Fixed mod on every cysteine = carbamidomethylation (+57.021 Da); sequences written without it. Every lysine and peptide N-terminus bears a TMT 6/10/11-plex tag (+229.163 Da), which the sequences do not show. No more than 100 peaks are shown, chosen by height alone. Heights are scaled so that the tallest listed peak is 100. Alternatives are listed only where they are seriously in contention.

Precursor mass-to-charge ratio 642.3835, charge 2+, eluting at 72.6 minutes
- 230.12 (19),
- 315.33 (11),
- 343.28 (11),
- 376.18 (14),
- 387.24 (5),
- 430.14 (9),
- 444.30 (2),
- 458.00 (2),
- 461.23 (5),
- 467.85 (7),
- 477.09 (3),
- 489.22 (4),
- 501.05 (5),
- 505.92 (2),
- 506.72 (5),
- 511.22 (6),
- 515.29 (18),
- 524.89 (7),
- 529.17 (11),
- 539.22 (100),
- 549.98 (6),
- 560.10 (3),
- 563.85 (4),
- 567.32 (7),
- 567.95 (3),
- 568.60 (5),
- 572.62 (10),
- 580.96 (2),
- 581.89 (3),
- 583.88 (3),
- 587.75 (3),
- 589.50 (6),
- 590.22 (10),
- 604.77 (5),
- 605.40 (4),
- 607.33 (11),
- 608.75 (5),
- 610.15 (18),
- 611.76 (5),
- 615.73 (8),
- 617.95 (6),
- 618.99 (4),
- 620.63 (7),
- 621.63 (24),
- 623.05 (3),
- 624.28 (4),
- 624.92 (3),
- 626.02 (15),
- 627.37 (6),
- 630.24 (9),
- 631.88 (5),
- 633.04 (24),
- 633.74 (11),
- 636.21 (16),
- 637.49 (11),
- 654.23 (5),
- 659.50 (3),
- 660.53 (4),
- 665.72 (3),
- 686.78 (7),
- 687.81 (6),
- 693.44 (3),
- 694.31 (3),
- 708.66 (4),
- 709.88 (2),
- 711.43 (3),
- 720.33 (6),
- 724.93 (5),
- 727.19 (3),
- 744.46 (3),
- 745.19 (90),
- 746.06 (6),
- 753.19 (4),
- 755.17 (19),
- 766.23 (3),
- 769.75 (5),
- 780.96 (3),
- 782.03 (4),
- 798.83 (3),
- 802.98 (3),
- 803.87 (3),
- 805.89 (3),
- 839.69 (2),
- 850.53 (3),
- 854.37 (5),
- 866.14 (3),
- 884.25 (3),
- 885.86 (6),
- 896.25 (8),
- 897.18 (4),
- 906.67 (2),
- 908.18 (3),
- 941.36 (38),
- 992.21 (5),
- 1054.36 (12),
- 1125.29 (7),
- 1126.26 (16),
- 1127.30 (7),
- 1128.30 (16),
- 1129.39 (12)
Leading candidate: ISVTDYK
Reliability: confident, 99%
PTMs: only the fixed ones; Molecular formula: C53[13C]8H100N10[15N]2O17; Calculated monoisotopic mass: 1282.7538 Da; Intensity explained: 42%; Organism: Mus musculus
Fragment assignments: y2 539.22, b5 745.19, y6 941.36, p-H2O++ 633.04, y4 755.17, y3-H2O 636.21, y1 376.18, b3 529.17, b1 343.28, b4 630.24, b2 430.14, b3-H2O 511.22, b5 M+1 746.06, y5 854.37, y3 654.23, b5-H2O 727.19

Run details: Sampled organism(s): Mus musculus. The peptides result from digestion with trypsin. Tandem mass spectra were obtained by CID. Expect fragment mass errors of up to 0.5 m/z.